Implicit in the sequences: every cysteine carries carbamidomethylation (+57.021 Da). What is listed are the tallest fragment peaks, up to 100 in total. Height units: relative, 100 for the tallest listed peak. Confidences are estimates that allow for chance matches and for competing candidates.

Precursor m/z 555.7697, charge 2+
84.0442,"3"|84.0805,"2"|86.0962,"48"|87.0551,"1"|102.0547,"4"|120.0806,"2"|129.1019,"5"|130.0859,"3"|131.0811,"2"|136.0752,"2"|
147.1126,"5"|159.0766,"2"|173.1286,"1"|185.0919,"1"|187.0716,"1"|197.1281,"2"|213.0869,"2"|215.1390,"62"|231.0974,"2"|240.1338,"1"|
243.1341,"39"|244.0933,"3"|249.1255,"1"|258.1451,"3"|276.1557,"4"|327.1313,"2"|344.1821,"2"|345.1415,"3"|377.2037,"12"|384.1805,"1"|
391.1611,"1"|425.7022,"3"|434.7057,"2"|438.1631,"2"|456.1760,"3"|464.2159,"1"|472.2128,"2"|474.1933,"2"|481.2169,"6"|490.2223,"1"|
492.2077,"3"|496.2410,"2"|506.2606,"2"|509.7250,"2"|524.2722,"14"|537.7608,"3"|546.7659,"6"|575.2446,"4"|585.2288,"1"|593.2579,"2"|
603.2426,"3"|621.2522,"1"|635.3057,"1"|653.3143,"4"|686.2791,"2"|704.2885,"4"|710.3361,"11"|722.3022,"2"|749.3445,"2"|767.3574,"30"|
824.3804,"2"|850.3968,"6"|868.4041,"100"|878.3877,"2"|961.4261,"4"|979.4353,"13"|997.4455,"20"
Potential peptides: {"IETGGEFTEK": 0.99}
Mods: none; Chemical formula: C48H75N11O19; Calculated monoisotopic mass: 1109.5241 Da; Precursor error: +0.7 ppm; Residues the ladder does not order: none
Peak labels: y1 +K at 147.1126; y2 +E at 276.1557; y3 +T at 377.2037; y4 +F at 524.2722; y5 +E at 653.3143; y6 +G at 710.3361; y7 +G at 767.3574; y7^2 at 384.1805; y8 +T at 868.4041; y8^2 at 434.7057; y9 +E at 997.4455; b2 +IE at 243.1341; b3 +T at 344.1821; y1-H2O at 129.1019; y1-NH3 at 130.0859; y2-H2O at 258.1451; y4-H2O at 506.2606; y5-H2O at 635.3057; y7-H2O at 749.3445; y8-H2O at 850.3968; y8-H2O^2 at 425.7022; y9-H2O at 979.4353; y9-H2O^2 at 490.2223; a2 at 215.1390; prec-H2O^2 at 546.7659; internal TG-CO at 131.0811; internal TG at 159.0766; internal GE at 187.0716; internal ET-H2O at 213.0869; internal ET at 231.0974; internal GGE at 244.0933; internal FT at 249.1255; internal ETGG at 345.1415; internal GGEF at 391.1611; immonium E-H2O at 84.0442; immonium K-NH3 at 84.0805; immonium L/I at 86.0962; immonium E at 102.0547; immonium F at 120.0806

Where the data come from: Source organism: Lathyrus oleraceus. Sample conditions: material: chloroplast membrane fraction; extract: sucrose gradient membrane fraction, in-gel tryptic digest. Digestion was done with trypsin. Tandem mass spectra were obtained on Orbitrap Eclipse.